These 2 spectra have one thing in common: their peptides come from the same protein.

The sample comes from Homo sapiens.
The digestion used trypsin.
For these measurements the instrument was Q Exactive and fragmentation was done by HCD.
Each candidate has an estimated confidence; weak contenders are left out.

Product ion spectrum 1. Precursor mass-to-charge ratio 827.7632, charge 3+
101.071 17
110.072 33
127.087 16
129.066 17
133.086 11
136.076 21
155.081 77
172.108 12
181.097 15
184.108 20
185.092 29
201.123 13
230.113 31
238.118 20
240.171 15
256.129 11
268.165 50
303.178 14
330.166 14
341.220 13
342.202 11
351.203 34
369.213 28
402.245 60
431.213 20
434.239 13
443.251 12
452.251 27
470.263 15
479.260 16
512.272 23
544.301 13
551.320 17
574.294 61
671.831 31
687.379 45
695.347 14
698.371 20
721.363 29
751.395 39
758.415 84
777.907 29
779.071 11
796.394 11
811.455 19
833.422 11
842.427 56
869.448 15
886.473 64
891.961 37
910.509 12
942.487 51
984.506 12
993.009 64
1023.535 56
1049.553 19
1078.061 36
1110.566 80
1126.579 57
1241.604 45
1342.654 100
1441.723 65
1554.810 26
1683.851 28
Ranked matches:
1. GATPGLTTVEIVTMSHQALGDVAGR [99%]
Assignments: 303.18 is y3 +AGR | 402.25 is y4 +V | 574.29 is y6 +GD | 687.38 is y7 +L | 758.42 is y8 +A | 886.47 is y9 +Q | 1023.54 is y10 +H | 512.27 is y10++ | 1110.57 is y11 +S | 1241.60 is y12 +M | 1342.65 is y13 +T | 671.83 is y13++ | 1441.72 is y14 +V | 721.36 is y14++ | 1554.81 is y15 +I | 777.91 is y15++ | 1683.85 is y16 +E | 842.43 is y16++ | 891.96 is y17++ +V | 942.49 is y18++ +T | 993.01 is y19++ +T | 1049.55 is y20++ +L | 1078.06 is y21++ +G | 1126.58 is y22++ +P | 751.40 is y22+++ | 129.07 is b2 +GA | 230.11 is b3 +T | 869.45 is y9-NH3 | 833.42 is y16-H2O++ | 984.51 is y19-NH3++ | 479.26 is b6-H2O | 101.07 is a2 | 127.09 is PG-CO internal | 155.08 is PG internal | 201.12 is TV internal | 238.12 is TPG-H2O internal | 256.13 is TPG internal | 268.17 is PGL internal | 330.17 is TVE internal | 342.20 is VEI internal | 369.21 is TPGL internal | 431.21 is TTVE internal | 443.25 is TVEI internal | 470.26 is PGLTT internal | 110.07 is imm(H)

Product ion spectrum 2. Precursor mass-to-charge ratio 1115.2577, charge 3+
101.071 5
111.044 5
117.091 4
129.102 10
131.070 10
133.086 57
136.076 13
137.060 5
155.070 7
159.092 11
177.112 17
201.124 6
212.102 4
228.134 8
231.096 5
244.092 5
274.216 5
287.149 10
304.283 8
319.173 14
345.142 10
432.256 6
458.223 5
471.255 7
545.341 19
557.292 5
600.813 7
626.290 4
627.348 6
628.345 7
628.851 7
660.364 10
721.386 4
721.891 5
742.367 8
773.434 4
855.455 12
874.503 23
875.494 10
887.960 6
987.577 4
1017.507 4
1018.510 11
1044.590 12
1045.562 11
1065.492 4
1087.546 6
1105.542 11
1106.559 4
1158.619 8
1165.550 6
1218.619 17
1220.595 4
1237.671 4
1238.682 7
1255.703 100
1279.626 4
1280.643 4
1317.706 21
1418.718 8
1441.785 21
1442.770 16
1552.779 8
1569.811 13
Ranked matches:
1. KGGLN(deam)GVDIYSLVTENIQWPNGITLDLLSGR [95%]
Assignments: 319.17 is y3 +SGR | 432.26 is y4 +L | 545.34 is y5 +L | 660.36 is y6 +D | 773.43 is y7 +L | 874.50 is y8 +T | 987.58 is y9 +I | 1044.59 is y10 +G | 1158.62 is y11 +N | 1255.70 is y12 +P | 628.35 is y12++ | 1441.79 is y13 +W | 721.39 is y13++ | 1569.81 is y14 +Q | 471.26 is b5 | 627.35 is b7 +GV | 742.37 is b8 +D | 855.46 is b9 +I | 1018.51 is b10 +Y | 1105.54 is b11 +S | 1218.62 is b12 +L | 1317.71 is b13 +V | 1418.72 is b14 +T | 887.96 is b17++ +ENI | 1237.67 is y12-H2O | 1238.68 is y12-NH3 | 1552.78 is y14-NH3 | 1087.55 is b11-H2O | 600.81 is b12-H2O++ | 201.12 is SL internal | 212.10 is PN internal | 228.13 is NI internal | 231.10 is TE internal | 244.09 is EN internal | 458.22 is TENI internal | 101.07 is imm(Q) | 136.08 is imm(Y) | 159.09 is imm(W) | 628.85 is y12++ iso1 | 721.89 is y13++ iso1

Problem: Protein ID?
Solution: Low-density lipoprotein receptor (LDLR, P01130).

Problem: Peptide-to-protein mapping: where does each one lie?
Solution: KGGLNGVDIYSLVTENIQWPNGITLDLLSGR (544-574), GATPGLTTVEIVTMSHQALGDVAGR (754-778).

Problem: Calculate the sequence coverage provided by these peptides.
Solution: covered=56; length=860 residues; coverage=7%